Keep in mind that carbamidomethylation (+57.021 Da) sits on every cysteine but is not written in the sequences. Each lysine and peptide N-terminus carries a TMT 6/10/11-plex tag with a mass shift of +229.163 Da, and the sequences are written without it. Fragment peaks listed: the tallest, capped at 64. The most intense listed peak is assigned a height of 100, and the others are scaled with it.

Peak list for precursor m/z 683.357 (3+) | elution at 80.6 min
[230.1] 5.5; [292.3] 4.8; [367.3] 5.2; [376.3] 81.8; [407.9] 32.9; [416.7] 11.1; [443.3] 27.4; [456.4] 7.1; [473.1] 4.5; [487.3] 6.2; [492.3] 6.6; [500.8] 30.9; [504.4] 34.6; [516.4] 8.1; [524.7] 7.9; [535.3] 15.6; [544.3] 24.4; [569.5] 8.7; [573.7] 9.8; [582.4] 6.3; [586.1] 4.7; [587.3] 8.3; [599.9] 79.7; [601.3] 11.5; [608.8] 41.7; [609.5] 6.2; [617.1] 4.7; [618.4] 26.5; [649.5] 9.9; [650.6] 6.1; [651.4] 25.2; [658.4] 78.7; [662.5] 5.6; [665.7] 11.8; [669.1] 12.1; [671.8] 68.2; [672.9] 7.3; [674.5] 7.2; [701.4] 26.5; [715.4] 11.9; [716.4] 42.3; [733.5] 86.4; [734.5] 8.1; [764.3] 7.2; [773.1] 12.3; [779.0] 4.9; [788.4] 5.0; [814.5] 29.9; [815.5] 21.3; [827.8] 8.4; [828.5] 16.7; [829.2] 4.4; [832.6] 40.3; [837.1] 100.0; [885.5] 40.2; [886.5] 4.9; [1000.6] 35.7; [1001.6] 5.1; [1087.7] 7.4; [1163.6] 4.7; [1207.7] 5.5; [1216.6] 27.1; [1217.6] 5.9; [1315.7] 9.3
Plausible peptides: {"DELNLADSEVDNQK": "firm, 99%"}
Elemental formula: C80[13C]8H144N20[15N]2O33
Explained intensity: 75%
Backbone bonds with an ion: 11 of 13
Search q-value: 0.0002
Protein match: Structural maintenance of chromosomes protein 6 (SMC6, Q96SB8)
Residues: 799-812
Protein's organism: Homo sapiens
Neutral mass: 2047.049 Da
Peak assignments: 376.3 (y1), 504.4 (y2), 618.4 (y3), 733.5 (y4), 367.3 (y4²⁺), 832.6 (y5), 416.7 (y5²⁺), 524.7 (y7²⁺), 1163.6 (y8), 582.4 (y8²⁺), 674.5 (y10²⁺), 587.3 (b3), 701.4 (b4), 814.5 (b5), 407.9 (b5²⁺), 885.5 (b6), 443.3 (b6²⁺), 1000.6 (b7), 500.8 (b7²⁺), 1087.7 (b8), 544.3 (b8²⁺), 1216.6 (b9), 608.8 (b9²⁺), 1315.7 (b10), 658.4 (b10²⁺), 773.1 (b12²⁺), 837.1 (b13²⁺), 487.3 (y2-NH3), 715.4 (y4-H2O), 779.0 (y12-H2O²⁺), 569.5 (b3-H2O), 535.3 (b8-H2O²⁺), 599.9 (b9-H2O²⁺), 649.5 (b10-H2O²⁺), 734.5 (y4 M+1), 886.5 (b6 M+1), 1001.6 (b7 M+1)

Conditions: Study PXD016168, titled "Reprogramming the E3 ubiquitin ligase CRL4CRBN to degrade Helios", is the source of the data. The material is from Homo sapiens. Experimental condition: run type: fraction series; strain: Jurkat; material: cells; health: T-cell acute lymphoblastic leukemia cell line; time: 4 hours; tmt channels: vehicle (DMSO) x3, ALV1 1 µM, ALV2 1 µM; fraction: 23. The protein sample was treated with trypsin for digestion. Measured on Orbitrap Fusion Lumos (CID). Fragment m/z values are accurate only to about 0.5.